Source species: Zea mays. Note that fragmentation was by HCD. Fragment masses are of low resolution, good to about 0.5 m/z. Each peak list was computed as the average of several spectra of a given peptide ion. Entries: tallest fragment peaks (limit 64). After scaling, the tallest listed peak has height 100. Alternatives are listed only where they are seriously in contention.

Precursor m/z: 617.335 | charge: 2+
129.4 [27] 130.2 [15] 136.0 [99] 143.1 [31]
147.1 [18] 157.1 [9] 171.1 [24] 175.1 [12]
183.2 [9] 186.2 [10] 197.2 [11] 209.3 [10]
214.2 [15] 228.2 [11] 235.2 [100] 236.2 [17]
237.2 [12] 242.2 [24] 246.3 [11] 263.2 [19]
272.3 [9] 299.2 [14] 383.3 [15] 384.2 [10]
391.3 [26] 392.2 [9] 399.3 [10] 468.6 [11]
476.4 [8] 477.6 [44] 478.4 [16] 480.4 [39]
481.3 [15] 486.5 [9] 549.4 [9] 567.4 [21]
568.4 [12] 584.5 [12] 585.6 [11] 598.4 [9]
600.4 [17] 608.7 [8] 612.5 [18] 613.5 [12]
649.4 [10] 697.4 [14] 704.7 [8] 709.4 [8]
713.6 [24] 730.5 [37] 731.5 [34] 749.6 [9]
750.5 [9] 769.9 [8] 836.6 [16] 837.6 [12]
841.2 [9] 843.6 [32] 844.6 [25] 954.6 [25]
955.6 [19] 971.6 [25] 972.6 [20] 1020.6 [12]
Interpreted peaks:
- 235.2: a2
- 477.6: y8-H2O++
- 480.4: y4
- 730.5: y6
- 843.6: y7
- 391.3: b3
- 971.6: y8
- 954.6: y8-NH3
- 567.4: y5
- 972.6: y8 13C
- 263.2: b2
- 955.6: y8-NH3 13C
- 147.1: y1
- 481.3: y4 13C
- 383.3: y3
- 228.2: y2-H2O
- 246.3: y2
- 649.4: b5-H2O
- 549.4: y5-H2O
- 392.2: b3 13C
- 608.7: precursor-H2O++
- 476.4: a4
Sequence: YVQLYSPHVK (confidence 0.99)
Modified residues: none
Elemental formula: C59H88N14O15
Theoretical neutral mass: 1232.6554 Da
Residues the ladder does not order: Y1-V2